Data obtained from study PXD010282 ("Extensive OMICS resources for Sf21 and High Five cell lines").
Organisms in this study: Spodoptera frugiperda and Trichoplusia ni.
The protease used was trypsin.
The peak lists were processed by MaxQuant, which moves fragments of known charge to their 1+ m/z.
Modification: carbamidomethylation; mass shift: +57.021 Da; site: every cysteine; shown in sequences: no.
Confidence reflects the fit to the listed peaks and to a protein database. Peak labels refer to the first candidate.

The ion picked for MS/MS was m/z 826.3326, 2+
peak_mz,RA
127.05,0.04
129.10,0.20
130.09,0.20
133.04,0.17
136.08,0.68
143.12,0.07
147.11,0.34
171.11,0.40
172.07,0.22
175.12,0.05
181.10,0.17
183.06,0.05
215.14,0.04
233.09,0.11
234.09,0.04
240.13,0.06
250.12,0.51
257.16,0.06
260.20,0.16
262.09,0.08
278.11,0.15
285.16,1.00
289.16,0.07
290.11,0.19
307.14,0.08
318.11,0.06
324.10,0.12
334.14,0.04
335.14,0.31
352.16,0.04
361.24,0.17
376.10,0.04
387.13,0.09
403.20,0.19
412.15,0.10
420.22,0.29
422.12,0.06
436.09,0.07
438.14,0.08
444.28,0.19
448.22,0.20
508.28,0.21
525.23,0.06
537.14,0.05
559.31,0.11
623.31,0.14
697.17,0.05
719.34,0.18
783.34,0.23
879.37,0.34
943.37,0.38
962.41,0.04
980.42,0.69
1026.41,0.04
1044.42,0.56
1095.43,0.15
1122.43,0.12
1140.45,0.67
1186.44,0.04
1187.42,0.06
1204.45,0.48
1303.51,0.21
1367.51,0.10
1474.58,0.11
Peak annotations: 147.11 is y1, 260.20 is y2, 361.24 is y3, 508.28 is y4, 623.31 is y5, 783.34 is y6, 943.37 is y7, 1044.42 is y8, 1204.45 is y9, 1367.51 is y10, 171.11 is b2, 285.16 is b3, 448.22 is b4, 129.10 is y1-H2O, 130.09 is y1-NH3, 444.28 is y4-CH4SO, 559.31 is y5-CH4SO, 719.34 is y6-CH4SO, 879.37 is y7-CH4SO, 980.42 is y8-CH4SO, 1026.41 is y8-H2O, 1140.45 is y9-CH4SO, 1186.44 is y9-H2O, 1187.42 is y9-NH3, 1303.51 is y10-CH4SO, 1474.58 is y12-CH4SO, 143.12 is a2, 257.16 is a3, 420.22 is a4, 172.07 is int. GN, 215.14 is int. TL, 234.09 is int. CT-CO, 250.12 is int. NY-CO, 262.09 is int. CT, 278.11 is int. NY, 324.10 is int. YC, 335.14 is int. GNY, 422.12 is int. CTC, 436.09 is int. CCD, 438.14 is int. NYC, 537.14 is int. TCCD, 133.04 is C(cam) immonium, 136.08 is Y immonium
ID: IGNYCTCCDM[Oxidation]TLK
Estimated probability: 99%
Molecular formula: C65H106N18O24S4
Mass error: -0.2 ppm
Matched intensity: 85%
Cleavages seen: 11 of 12
From protein: SFRICE_014130 (LOC118280960, A0A2H1WE80)
Position in protein: 466-478
Protein's organism: Spodoptera frugiperda
Precursor neutral mass: 1650.651 Da